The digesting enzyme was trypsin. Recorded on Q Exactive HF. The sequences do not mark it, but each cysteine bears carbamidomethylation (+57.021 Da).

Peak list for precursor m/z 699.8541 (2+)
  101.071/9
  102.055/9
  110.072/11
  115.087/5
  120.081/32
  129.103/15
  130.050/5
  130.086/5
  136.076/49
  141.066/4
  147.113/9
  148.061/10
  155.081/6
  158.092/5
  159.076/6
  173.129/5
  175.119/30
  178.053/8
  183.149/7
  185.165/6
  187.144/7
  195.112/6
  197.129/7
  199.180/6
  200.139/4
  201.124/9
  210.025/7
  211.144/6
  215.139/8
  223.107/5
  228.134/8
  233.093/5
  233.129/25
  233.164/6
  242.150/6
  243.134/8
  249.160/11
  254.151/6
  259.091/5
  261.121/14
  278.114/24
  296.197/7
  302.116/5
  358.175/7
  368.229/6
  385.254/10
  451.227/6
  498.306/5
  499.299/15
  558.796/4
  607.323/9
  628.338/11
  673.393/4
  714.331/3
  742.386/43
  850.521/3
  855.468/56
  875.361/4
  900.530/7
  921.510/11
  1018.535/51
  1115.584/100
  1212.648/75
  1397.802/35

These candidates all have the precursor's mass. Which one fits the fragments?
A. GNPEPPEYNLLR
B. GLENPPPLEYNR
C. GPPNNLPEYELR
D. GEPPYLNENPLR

Pick D, GEPPYLNENPLR. Looking at matched b and y ions, we get 1 for A, 1 for B, 2 for C and 9 for D.

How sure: 0.99
Explained peaks: 102.055 = immonium E | 136.076 = immonium Y | 158.092 = y1-NH3 | 159.076 = a2 | 175.119 = y1 | 183.149 = internal-PL-CO | 195.112 = internal-PP | 200.139 = internal-LN-CO | 211.144 = internal-PL | 228.134 = internal-LN | 233.129 = internal-PY-CO | 261.121 = internal-PY | 358.175 = internal-PPY | 368.229 = y3-NH3 | 385.254 = y3 | 499.299 = y4 | 628.338 = y5 | 742.386 = y6 | 855.468 = y7 | 1018.535 = y8 | 1115.584 = y9 | 1212.648 = y10